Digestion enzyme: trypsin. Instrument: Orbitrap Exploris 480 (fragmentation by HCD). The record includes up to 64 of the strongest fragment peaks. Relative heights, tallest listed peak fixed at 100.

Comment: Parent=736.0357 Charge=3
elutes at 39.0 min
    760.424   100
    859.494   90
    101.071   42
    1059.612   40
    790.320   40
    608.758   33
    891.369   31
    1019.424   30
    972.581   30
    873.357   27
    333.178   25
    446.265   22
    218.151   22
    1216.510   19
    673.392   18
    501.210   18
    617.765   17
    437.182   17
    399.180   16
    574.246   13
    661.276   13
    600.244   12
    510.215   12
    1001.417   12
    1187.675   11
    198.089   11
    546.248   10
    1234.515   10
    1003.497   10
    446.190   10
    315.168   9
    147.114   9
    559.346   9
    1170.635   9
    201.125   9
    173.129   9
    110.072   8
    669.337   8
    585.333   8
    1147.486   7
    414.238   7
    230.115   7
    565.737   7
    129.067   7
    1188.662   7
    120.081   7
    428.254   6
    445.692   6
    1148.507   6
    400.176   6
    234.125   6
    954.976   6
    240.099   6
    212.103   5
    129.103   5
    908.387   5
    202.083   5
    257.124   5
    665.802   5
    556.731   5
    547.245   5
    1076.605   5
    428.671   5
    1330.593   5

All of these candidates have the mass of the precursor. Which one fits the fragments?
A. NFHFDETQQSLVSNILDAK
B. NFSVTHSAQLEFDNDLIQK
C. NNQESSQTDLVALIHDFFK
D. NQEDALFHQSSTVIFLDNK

A, NFHFDETQQSLVSNILDAK. Matched b and y fragment ions: 23 for A, 1 for B, 1 for C and 1 for D.

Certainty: 99%
Fragment assignments:
mz,ion
147.114,y(1) +K
218.151,y(2) +A
333.178,y(3) +D
446.265,y(4) +L
559.346,y(5) +I
673.392,y(6) +N
760.424,y(7) +S
859.494,y(8) +V
972.581,y(9) +L
1059.612,y(10) +S
1187.675,y(11) +Q
399.180,b(3) +NFH
546.248,b(4) +F
661.276,b(5) +D
790.320,b(6) +E
891.369,b(7) +T
446.190,b(7)^2
1019.424,b(8) +Q
510.215,b(8)^2
1147.486,b(9) +Q
574.246,b(9)^2
1234.515,b(10) +S
617.765,b(10)^2
129.103,y(1)-H2O
201.125,y(2)-NH3
315.168,y(3)-H2O
428.254,y(4)-H2O
1170.635,y(11)-NH3
585.333,y(11)-H2O^2
873.357,b(7)-H2O
437.182,b(7)-H2O^2
1001.417,b(8)-H2O
501.210,b(8)-H2O^2
565.737,b(9)-NH3^2
1216.510,b(10)-H2O
608.758,b(10)-H2O^2
234.125,a(2)
202.083,int(SN)
212.103,int(TQ-H2O)
230.115,int(TQ)
257.124,int(QQ)
414.238,int(LVSN)
101.071,imm(Q)
110.072,imm(H)
120.081,imm(F)